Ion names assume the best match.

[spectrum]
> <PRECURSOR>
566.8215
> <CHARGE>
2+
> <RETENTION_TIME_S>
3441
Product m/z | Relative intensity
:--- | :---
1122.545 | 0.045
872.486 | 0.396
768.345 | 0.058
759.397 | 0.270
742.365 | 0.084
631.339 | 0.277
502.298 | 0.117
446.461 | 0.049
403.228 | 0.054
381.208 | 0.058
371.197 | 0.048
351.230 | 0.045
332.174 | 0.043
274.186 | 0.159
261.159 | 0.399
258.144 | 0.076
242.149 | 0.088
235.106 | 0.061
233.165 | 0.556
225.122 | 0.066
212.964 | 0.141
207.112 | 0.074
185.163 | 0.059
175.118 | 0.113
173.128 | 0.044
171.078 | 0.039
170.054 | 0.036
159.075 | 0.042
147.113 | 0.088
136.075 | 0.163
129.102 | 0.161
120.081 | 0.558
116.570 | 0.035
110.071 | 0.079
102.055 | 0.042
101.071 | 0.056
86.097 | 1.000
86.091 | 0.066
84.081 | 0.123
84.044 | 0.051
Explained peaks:
m/z 175.118: y1
m/z 274.186: y2
m/z 403.228: y3
m/z 759.397: y6
m/z 872.486: y7
m/z 261.159: b2
m/z 502.298: b4
m/z 631.339: b5
m/z 742.365: y6-NH3
m/z 371.197: y6-H2O(2+)
m/z 233.165: a2
m/z 242.149: int(LQ)
m/z 84.044: E-H2O immonium
m/z 86.097: L/I immonium
m/z 101.071: Q immonium
m/z 102.055: E immonium
m/z 120.081: F immonium
Peptide: FLLQEVEVR
Confidence: 99%
Could also be: none
Mods: none
Formula: C52H85N13O15
Mass error: -0.3 ppm
Share of listed intensity explained: 72%
Order not fixed by the main ion series: F1-L2

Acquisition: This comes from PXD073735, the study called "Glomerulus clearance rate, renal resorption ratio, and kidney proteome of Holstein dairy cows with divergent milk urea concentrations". Organism(s): Bos taurus. Experimental condition: strain: German Holstein; material: kidney cortex and medulla; medium: total mixed ration, 15% crude protein. The proteins underwent trypsin digestion. The mass spectrometer was Q Exactive HF.